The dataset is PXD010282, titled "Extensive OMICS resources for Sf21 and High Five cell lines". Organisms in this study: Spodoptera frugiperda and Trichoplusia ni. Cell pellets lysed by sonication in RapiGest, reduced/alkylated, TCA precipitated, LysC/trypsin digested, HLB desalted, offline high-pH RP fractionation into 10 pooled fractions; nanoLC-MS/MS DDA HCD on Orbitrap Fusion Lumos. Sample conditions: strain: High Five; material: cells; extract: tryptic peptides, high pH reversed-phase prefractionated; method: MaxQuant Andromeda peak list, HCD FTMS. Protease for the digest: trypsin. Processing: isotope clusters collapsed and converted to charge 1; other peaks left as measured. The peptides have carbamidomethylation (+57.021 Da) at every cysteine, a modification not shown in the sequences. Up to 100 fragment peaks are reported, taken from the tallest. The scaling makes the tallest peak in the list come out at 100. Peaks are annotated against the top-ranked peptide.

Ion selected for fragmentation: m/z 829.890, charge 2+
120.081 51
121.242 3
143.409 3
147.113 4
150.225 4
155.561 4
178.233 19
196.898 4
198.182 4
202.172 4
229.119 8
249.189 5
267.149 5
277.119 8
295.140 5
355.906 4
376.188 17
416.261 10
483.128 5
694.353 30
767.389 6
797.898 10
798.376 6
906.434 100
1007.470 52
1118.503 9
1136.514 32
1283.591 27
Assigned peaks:
y3 +QLR 416.26
y5 +YD 694.35
y7 +PD 906.43
y8 +T 1007.47
y9 +E 1136.51
y10 +F 1283.59
b2 +LD 229.12
b3 +F 376.19
y9-18 1118.50
internal-FE 277.12
imm. F 120.08
Possible identities:
#1 LDFFETPDYDQLR, very high
Modifications: none; Matched intensity: 78%